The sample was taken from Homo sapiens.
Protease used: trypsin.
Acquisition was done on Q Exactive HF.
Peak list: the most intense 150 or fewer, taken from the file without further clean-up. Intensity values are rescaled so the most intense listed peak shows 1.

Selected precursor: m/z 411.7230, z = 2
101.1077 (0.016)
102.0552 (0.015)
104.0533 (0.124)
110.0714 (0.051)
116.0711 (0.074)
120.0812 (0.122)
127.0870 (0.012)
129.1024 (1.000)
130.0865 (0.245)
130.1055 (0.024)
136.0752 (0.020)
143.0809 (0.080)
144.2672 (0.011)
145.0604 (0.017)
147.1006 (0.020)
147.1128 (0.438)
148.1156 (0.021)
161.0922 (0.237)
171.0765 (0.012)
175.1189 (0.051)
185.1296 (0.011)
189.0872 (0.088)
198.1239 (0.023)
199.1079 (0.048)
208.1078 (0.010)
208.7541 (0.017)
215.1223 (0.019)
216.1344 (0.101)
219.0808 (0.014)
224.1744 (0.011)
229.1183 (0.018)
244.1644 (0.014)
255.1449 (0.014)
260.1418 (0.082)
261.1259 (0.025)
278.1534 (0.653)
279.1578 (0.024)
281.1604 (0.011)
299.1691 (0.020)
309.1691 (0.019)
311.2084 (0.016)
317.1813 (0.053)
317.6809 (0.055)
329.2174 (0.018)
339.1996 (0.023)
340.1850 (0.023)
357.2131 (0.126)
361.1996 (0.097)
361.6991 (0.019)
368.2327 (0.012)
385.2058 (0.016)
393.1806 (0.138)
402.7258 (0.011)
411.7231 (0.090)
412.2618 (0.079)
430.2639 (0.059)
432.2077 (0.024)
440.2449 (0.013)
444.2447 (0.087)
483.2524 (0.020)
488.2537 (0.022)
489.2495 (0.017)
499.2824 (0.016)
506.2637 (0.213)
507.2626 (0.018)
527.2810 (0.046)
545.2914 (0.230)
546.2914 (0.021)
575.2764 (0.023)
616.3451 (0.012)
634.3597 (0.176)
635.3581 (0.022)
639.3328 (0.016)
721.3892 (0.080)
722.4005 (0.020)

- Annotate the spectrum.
  imm K 101.1077
imm M 104.0533
y1-H2O 129.1024
y1-NH3 130.0865
y1-H2O iso1 130.1055
y1 147.1128
y1 iso1 148.1156
a2 161.0922
b2-H2O 171.0765
b2 189.0872
internal SK-H2O 198.1239
internal SK 216.1344
internal ID 229.1183
y2-H2O 260.1418
y2-NH3 261.1259
y2 278.1534
y2 iso1 279.1578
b3-H2O 299.1691
y5-NH3²⁺ 309.1691
internal SKI-H2O 311.2084
b3 317.1813
y5²⁺ 317.6809
internal SKI 329.2174
internal KID 357.2131
y6²⁺ 361.1996
y6²⁺ iso1 361.6991
y3 393.1806
precursor²⁺ 411.7231
b4 430.2639
internal SKID 444.2447
y4-H2O 488.2537
y4 506.2637
y4 iso1 507.2626
b5-H2O 527.2810
b5 545.2914
b5 iso1 546.2914
y5-H2O 616.3451
y5 634.3597
y5 iso1 635.3581
y6 721.3892

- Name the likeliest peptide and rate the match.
  TSKIDMK
Reliability: confident, 99%

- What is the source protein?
  CYFIP-related Rac1 interactor A (CYRIA, Q9H0Q0), residues 275 to 281 (shared; other genes: 1).

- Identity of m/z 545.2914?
  The peak at m/z 545.2914 is b5: the first 5 residues (TSKID), charge 1+.

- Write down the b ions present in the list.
  b2, b3, b4 and b5.

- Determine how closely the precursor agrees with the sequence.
  m/z (calc) = 411.7231; error = -0.3 ppm.